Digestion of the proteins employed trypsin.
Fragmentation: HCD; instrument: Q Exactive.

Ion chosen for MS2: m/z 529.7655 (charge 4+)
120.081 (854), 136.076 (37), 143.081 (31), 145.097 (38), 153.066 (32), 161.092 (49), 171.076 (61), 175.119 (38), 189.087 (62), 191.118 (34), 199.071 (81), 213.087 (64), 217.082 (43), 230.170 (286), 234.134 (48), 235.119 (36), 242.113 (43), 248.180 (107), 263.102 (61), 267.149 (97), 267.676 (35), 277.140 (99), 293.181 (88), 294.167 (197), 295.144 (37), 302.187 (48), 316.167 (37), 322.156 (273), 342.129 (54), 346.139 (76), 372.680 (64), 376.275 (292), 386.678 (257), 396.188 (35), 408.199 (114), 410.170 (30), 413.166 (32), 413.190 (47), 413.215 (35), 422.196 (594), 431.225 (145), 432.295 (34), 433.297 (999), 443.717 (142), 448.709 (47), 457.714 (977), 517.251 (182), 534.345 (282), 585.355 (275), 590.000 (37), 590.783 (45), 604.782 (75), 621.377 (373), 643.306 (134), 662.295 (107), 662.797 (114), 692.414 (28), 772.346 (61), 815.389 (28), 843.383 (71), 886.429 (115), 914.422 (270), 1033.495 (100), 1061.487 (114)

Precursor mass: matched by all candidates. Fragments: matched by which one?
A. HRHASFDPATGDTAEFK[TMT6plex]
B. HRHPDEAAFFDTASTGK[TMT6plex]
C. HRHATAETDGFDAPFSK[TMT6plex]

The answer is HRHPDEAAFFDTASTGK[TMT6plex], option B.

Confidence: 99%
Peak labels: 433.297 is y2; 457.714 is b8 2+; 120.081 is Imm-F; 422.196 is b7 2+; 621.377 is y4; 376.275 is y1; 230.170 is intact tag; 534.345 is y3; 322.156 is b5 2+; 914.422 is b8; 386.678 is b6 2+; 294.167 is b2; 431.225 is b3; 643.306 is b5; 886.429 is a8; 1061.487 is b9; 662.797 is b11 2+ isotope; 662.295 is b11 2+; 1033.495 is a9; 277.140 is b2-NH3; 267.149 is FF-CO internal; 199.071 is DT-H2O internal; 604.782 is b10 2+; 843.383 is b7; 213.087 is PD internal; 189.087 is ST internal; 772.346 is b6; 263.102 is FD internal; 171.076 is ST-H2O internal; 342.129 is PDE internal; 161.092 is ST-CO internal; 302.187 is y4-H2O 2+; 448.709 is b8-H2O 2+; 413.190 is b7-H2O 2+; 217.082 is DT internal; 295.144 is FF internal; 235.119 is HP internal; 267.676 is y3 2+; 413.215 is b3-H2O; 413.166 is PDEA internal; 143.081 is AA internal; 410.170 is FFD internal; 692.414 is y5; 815.389 is a7